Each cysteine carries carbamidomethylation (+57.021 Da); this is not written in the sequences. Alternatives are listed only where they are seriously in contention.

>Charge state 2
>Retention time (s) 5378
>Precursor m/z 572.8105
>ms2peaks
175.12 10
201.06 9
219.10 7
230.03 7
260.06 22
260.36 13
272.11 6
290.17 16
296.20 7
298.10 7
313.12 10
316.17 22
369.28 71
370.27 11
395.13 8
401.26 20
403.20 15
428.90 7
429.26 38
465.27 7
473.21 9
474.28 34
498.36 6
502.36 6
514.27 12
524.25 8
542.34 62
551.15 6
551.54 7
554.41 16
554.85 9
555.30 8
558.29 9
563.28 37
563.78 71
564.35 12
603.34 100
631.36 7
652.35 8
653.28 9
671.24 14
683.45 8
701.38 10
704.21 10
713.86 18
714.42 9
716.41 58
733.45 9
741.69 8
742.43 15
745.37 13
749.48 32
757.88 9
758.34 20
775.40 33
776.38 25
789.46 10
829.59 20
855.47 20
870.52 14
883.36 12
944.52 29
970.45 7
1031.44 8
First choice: ISDLIEALDR (0.99)
Mods: none
Mass error: -6.2 ppm
Cleavages seen: 9 of 9
Species: Prymnesium parvum
Neutral mass: 1143.606 Da
Marked peaks: [(603.34, "y5"), (563.78, "prec-H2O++"), (542.34, "b5"), (716.41, "y6"), (429.26, "b4"), (474.28, "y4"), (944.52, "y8"), (316.17, "b3"), (401.26, "a4"), (829.59, "y7"), (855.47, "b8"), (290.17, "y2"), (742.43, "b7"), (403.20, "y3"), (671.24, "b6"), (175.12, "y1"), (201.06, "b2"), (714.42, "a7"), (653.28, "b6-H2O"), (524.25, "b5-H2O"), (1031.44, "y9"), (970.45, "b9"), (298.10, "b3-H2O"), (272.11, "y2-H2O")]

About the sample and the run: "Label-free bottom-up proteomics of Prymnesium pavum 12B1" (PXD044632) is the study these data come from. The biological material was derived from Prymnesium parvum. Experimental condition: strain: 12B1; material: lyophilized cell pellet; extract: tryptic peptides (urea/SDS lysate). Proteolysis was carried out with trypsin. The instrument was Orbitrap Fusion, and the fragmentation method was CID. Fragment masses are of low resolution, good to about 0.5 m/z.